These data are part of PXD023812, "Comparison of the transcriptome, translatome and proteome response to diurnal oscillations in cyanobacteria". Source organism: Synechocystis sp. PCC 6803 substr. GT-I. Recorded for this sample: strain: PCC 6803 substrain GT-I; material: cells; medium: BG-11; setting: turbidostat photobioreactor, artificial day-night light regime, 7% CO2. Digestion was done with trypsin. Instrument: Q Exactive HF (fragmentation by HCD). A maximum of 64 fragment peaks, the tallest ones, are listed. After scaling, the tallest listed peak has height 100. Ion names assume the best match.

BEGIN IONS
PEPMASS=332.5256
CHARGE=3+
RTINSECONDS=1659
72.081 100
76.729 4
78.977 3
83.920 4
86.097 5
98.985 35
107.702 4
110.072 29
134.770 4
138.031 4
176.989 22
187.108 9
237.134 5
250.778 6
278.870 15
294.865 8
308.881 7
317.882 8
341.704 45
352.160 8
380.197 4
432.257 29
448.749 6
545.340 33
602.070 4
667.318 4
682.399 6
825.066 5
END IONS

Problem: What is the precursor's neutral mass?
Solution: The neutral mass is 994.555 Da, from (m/z − 1.00728) × 3.

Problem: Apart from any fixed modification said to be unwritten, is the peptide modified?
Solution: No modifications to list.

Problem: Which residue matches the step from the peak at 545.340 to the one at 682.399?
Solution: Measured gap 137.059 versus residue mass 137.059: a match to histidine (H).

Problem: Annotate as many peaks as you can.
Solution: y(4)+ = 432.257, y(5)+ = 545.340, y(6)+ = 682.399, y(6)++ = 341.704, y(8)++ = 448.749, a(2)+ = 187.108, internal-VH = 237.134, internal-DVH = 352.160, imm V = 72.081, imm L/I = 86.097, imm H = 110.072

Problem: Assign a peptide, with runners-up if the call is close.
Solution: VDVHLSVAR, 0.99

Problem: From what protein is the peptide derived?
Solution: Ribosome hibernation promotion factor (hpf, P74518), residues 38 to 46.